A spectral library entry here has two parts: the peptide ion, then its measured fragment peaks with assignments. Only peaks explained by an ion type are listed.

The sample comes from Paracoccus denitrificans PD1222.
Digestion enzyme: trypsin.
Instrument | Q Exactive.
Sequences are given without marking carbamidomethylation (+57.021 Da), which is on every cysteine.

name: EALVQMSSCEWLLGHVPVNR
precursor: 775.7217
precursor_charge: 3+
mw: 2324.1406
peaks:
  485.28: 999  # y4
  201.09: 650  # b2
  314.17: 522  # b3
  778.43: 483  # y7
  891.52: 286  # y8
  892.93: 220  # y15 2+
  827.41: 195  # y14 2+
  948.46: 182  # y16-NH3 2+
  1004.60: 182  # y9
  584.35: 157  # y5
  721.41: 155  # y6
  296.16: 151  # b3-H2O
  173.09: 149  # a2
  185.17: 132  # int(LV-CO)
  228.13: 121  # int(VQ)
  956.96: 106  # y16 2+
  183.08: 105  # b2-H2O
  175.12: 103  # y1
  1190.68: 100  # y10
  395.23: 90  # b4-H2O
  947.96: 80  # y16-H2O 2+
  783.90: 70  # y13 2+
  213.16: 68  # int(LV)
  260.11: 52  # int(QM)
  341.22: 51  # int(LVQ)
  1653.82: 50  # y14
  286.18: 41  # a3
  1319.72: 41  # y11
  740.88: 39  # y12 2+ isotope
  740.38: 39  # y12 2+
  468.26: 38  # y4-NH3
  289.16: 37  # y2
  290.08: 22  # int(CE)
Chance of being right: 0.99

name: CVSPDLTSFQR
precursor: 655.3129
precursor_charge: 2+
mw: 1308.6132
peaks:
  232.11: 999  # a2
  1050.52: 501  # y9
  963.49: 444  # y8
  260.11: 329  # b2
  347.14: 239  # b3
  751.41: 184  # y6
  638.32: 147  # y5
  175.12: 132  # y1
  169.10: 129  # int(VS-H2O)
  133.04: 104  # a1
  213.09: 93  # int(PD)
  537.28: 80  # y4
  866.44: 79  # y7
  482.25: 77  # y8 2+
  300.12: 60  # int(SPD)
  329.13: 60  # b3-H2O
  159.11: 56  # int(VS-CO)
  185.09: 54  # int(SP)
  120.08: 51  # Imm-F
  187.11: 45  # int(VS)
  101.07: 36  # Imm-Q
  1033.50: 21  # y9-NH3
Chance of being right: 0.99

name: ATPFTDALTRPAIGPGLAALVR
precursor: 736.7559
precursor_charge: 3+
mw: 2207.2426
peaks:
  896.53: 999  # y18 2+
  217.13: 813  # int(PF-CO)
  1018.59: 511  # y20 2+
  788.49: 474  # y16 2+
  245.13: 440  # int(PF)
  846.01: 376  # y17 2+
  669.36: 333  # b13-H2O 2+
  970.06: 303  # y19 2+
  175.12: 222  # y1
  173.09: 187  # b2
  346.18: 181  # int(TPF)
  187.07: 178  # int(DA)
  752.97: 171  # y15 2+
  679.39: 160  # y20 3+
  282.18: 158  # int(PAI)
  169.10: 142  # int(PA)
  185.16: 133  # int(LV-CO)
  461.20: 88  # int(PFTD)
  1134.70: 83  # y12
  529.35: 79  # y5
  853.53: 76  # y9
  185.13: 70  # int(AL)
  212.10: 64  # int(GPG)
  699.45: 61  # y7
  215.14: 59  # int(LT)
  398.76: 58  # y8 2+
  532.24: 55  # int(PFTDA)
  213.16: 52  # int(LV)
  157.13: 51  # int(AL-CO)
  796.50: 49  # y8
  158.09: 49  # y1-NH3
  313.19: 47  # int(GLAA)
Chance of being right: 0.99

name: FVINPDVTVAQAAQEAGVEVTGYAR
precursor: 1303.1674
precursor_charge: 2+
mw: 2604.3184
peaks:
  1620.80: 999  # y16
  1820.91: 622  # y18
  1421.70: 543  # y14
  1350.67: 535  # y13
  1549.76: 443  # y15
  247.14: 437  # b2
  2132.06: 400  # y21
  951.49: 367  # y9
  1022.53: 340  # y10
  795.40: 330  # y7
  1279.63: 318  # y12
  1719.87: 305  # y17
  1151.57: 291  # y11
  219.15: 291  # a2
  567.29: 272  # y5
  312.16: 200  # int(PDV)
  666.36: 192  # y6
  466.24: 184  # y4
  474.27: 161  # b4
  228.13: 151  # int(IN)
  426.20: 142  # int(NPDV)
  360.23: 132  # b3
  1532.74: 111  # y15-NH3
  1919.99: 106  # y19
  246.16: 104  # y2
  785.42: 99  # b7
  768.39: 98  # b7-NH3
  213.09: 92  # int(PD)
  669.32: 90  # b6-NH3
  413.20: 87  # int(PDVT)
  686.35: 84  # b6
  512.27: 81  # int(PDVTV)
  212.10: 81  # int(NP)
  894.47: 80  # y8
  583.31: 80  # int(PDVTVA)
  886.46: 77  # b8
  327.13: 58  # int(NPD)
  2246.11: 57  # y22
  1066.54: 56  # y21 2+
  868.45: 56  # b8-H2O
  1262.60: 53  # y12-NH3
  1603.78: 53  # y16-NH3
  985.53: 52  # b9
  200.14: 50  # int(IN-CO)
  457.24: 43  # b4-NH3
Chance of being right: 0.99

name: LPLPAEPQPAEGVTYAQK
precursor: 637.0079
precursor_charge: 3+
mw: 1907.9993
peaks:
  846.47: 999  # b8
  621.36: 995  # b6
  298.14: 800  # int(PAE)
  766.41: 630  # y7
  895.45: 588  # y8
  1063.54: 570  # y10
  610.32: 468  # y5
  346.21: 298  # y3
  509.27: 261  # y4
  532.28: 258  # y10 2+
  211.14: 246  # b2
  966.49: 231  # y9
  136.08: 221  # Imm-Y
  508.28: 217  # int(PLPAE)
  523.25: 209  # int(PAEPQ)
  147.11: 206  # y1
  258.14: 200  # y2-NH3
  275.17: 167  # y2
  411.23: 162  # int(LPAE)
  324.23: 126  # b3
  355.16: 125  # int(EPQ)
  877.44: 120  # y8-H2O
  709.39: 113  # y6
  718.42: 106  # b7
  183.15: 104  # a2
  257.16: 104  # y2-H2O
  593.37: 104  # a6
Chance of being right: 0.99